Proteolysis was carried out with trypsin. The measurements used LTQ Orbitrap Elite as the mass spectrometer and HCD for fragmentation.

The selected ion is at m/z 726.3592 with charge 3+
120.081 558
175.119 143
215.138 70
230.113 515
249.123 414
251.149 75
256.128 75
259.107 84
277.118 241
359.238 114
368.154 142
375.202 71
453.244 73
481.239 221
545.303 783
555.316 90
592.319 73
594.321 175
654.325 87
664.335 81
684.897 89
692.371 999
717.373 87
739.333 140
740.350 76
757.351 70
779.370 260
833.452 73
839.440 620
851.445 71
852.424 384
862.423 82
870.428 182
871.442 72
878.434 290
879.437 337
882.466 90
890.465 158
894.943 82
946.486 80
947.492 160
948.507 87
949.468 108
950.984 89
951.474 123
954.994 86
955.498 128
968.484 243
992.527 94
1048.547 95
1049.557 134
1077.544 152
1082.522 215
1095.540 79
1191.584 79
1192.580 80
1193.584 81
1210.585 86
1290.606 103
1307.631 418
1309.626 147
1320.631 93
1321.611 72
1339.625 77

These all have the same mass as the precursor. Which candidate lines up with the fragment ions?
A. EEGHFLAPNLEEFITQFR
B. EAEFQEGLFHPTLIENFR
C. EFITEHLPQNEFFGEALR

Candidate C: EFITEHLPQNEFFGEALR. b and y ions with a match: 2 for A, 2 for B and 15 for C.

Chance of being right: 99%
Peak identities:
- immonium F, 120.08
- y1, 175.12
- internal IT, 215.14
- a2, 249.12
- internal HL, 251.15
- b2-H2O, 259.11
- b2, 277.12
- y3, 359.24
- internal TEH, 368.15
- internal LPQN, 453.24
- internal ITEH, 481.24
- y5, 545.30
- y11(2+), 654.33
- y6, 692.37
- b6-H2O, 739.33
- b6, 757.35
- y7, 839.44
- b7-H2O, 852.42
- b7, 870.43
- b8-H2O, 949.47
- y16(2+), 950.98
- y8, 968.48
- b9-H2O, 1077.54
- y9, 1082.52
- b9, 1095.54
- b10-H2O, 1191.58
- b10-H2O isotope, 1192.58
- b10-H2O 2nd isotope, 1193.58
- y10, 1210.59
- y11-NH3, 1290.61
- y11, 1307.63
- b11-H2O, 1320.63
- b11-NH3, 1321.61